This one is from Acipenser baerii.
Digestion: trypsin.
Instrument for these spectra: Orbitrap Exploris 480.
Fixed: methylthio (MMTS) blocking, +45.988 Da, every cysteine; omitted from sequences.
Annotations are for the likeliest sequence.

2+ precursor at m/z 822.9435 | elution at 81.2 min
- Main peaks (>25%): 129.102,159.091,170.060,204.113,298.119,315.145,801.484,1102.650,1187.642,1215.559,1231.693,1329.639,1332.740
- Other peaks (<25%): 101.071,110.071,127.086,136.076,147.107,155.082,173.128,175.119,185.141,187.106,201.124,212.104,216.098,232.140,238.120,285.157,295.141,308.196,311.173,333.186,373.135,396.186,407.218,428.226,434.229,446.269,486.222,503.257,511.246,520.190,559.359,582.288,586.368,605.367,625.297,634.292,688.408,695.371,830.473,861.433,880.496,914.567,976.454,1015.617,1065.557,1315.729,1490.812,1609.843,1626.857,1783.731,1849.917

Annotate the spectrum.
mz,ion
175.12,y1
333.19,y3
446.27,y4
559.36,y5
688.41,y6
801.48,y7
914.57,y8
1015.62,y9
1102.65,y10
1231.69,y11
1332.74,y12
1490.81,y14
155.08,b2
212.10,b3
1315.73,y12-NH3
295.14,b4-H2O
396.19,b5-H2O
127.09,a2
486.22,PGTTE internal

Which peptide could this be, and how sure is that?
GPGTTESTLIEILASR
Assignment confidence: 99%

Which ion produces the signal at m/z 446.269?
The peak at m/z 446.269 is the ion y4, which here means the last 4 residues (LASR), charge 1+.

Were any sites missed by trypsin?
No site was missed.

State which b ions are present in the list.
b2 and b3.

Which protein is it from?
Annexin (ANXA3, A0AAD8GL22, Acipenser oxyrinchus), residues 120 to 135.